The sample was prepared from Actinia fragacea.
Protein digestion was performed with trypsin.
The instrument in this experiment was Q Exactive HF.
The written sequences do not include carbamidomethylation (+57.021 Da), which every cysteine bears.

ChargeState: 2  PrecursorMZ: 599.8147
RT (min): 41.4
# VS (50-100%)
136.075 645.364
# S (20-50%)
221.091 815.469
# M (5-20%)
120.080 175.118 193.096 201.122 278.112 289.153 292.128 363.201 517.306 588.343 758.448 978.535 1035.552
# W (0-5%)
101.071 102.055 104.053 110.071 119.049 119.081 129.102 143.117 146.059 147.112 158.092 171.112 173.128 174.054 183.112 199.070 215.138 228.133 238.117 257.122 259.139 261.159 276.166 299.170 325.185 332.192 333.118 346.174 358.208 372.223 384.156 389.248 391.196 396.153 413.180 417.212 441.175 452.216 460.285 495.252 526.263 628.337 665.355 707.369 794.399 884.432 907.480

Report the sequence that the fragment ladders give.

The 2+ precursor at m/z 599.8147 corresponds to a neutral mass of 1197.615 Da.

The y series is read from the C-terminus and starts from water plus a proton (19.018):
y1 175.118: +156.100 = R
y2 276.166: +101.048 = T
y3 389.248: +113.082 = L/I
y4 460.285: +71.037 = A
y5 517.306: +57.021 = G
y6 588.343: +71.037 = A
y7 645.364: +57.021 = G
y8 758.448: +113.084 = L/I
y9 815.469: +57.021 = G
y10 978.535: +163.066 = Y
y11 1035.552: +57.017 = G
Remaining mass between the last y ion and MH+: 163.07 = Y

Here is the b series, read from the N-terminus and starting from a proton (1.007):
b2 221.091: +220.084 = a gap that may be G + Y (this step gives no order)
b3 384.156: +163.065 = Y
b4 441.175: +57.019 = G

The spectrum is assigned to YGYGLGAGALTR, calculated mass 1197.614 Da. Caveat: nothing in these steps tells L from I.

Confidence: very strong, 99%
Annotated peaks:
| m/z | ion |
|---|---|
| 136.075 | imm Y |
| 143.117 | int(GL-CO) |
| 158.092 | y1-NH3 |
| 171.112 | int(GL) |
| 175.118 | y1 |
| 193.096 | a2 |
| 215.138 | int(LT) |
| 221.091 | b2 |
| 228.133 | int(GLG) |
| 257.122 | int(GAGA) |
| 259.139 | y2-NH3 |
| 276.166 | y2 |
| 278.112 | int(GYG) |
| 299.170 | int(GLGA) |
| 372.223 | y3-NH3 |
| 384.156 | b3 |
| 389.248 | y3 |
| 391.196 | int(GYGL) |
| 413.180 | a4 |
| 441.175 | b4 |
| 460.285 | y4 |
| 517.306 | y5 |
| 588.343 | y6 |
| 628.337 | y7-NH3 |
| 645.364 | y7 |
| 758.448 | y8 |
| 815.469 | y9 |
| 978.535 | y10 |
| 1035.552 | y11 |